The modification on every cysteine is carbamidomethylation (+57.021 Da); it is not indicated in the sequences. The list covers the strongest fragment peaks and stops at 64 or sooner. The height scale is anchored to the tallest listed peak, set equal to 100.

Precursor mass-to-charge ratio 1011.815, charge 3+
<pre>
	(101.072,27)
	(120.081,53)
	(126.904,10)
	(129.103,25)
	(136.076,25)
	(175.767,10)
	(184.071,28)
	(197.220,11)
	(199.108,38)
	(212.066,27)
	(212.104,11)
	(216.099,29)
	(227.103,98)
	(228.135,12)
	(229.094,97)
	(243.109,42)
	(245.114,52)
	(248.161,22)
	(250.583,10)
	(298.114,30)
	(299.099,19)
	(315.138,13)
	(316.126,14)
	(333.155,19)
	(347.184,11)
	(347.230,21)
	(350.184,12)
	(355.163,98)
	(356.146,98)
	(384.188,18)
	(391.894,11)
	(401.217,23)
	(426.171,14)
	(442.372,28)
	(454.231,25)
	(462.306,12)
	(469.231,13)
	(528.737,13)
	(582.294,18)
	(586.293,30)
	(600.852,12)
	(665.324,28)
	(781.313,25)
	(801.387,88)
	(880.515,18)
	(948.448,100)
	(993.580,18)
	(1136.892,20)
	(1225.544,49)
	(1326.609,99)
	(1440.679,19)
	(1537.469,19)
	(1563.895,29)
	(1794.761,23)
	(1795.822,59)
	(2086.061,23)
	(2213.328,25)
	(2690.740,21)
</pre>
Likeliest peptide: NNSQPEQVQTLPEELTNYFTNGQRPE
How sure: 90%
Share of listed intensity explained: 61% | Bonds covered: 8 of 25 | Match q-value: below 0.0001 | Precursor neutral mass: 3032.423 Da | Stretches of unproven order: Q4-L15, T16-Y18, T20-N21, G22-Q23, P25-E26
What each peak is: 101.072: imm Q | 120.081: imm F | 136.076: imm Y | 212.066: b2-NH3+ | 216.099: int SQ | 227.103: y2-H2O+ | 228.135: int QV | 229.094: b2+ | 245.114: y2+ | 298.114: b3-H2O+ | 299.099: b3-NH3+ | 316.126: b3+ | 355.163: int QPE | 356.146: int PEE | 384.188: y3-NH3+ | 401.217: y3+ | 426.171: b4-H2O+ | 454.231: int PEQV | 469.231: int LPEE | 582.294: int PEQVQ | 586.293: y5+ | 781.313: b7-NH3+ | 801.387: y7+ | 948.448: y8+ | 1326.609: y11+

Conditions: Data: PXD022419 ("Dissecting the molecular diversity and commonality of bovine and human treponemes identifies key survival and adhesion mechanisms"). Conditions of this sample: material: cell pellet. Proteins were proteolysed with trypsin. Spectra from Q Exactive.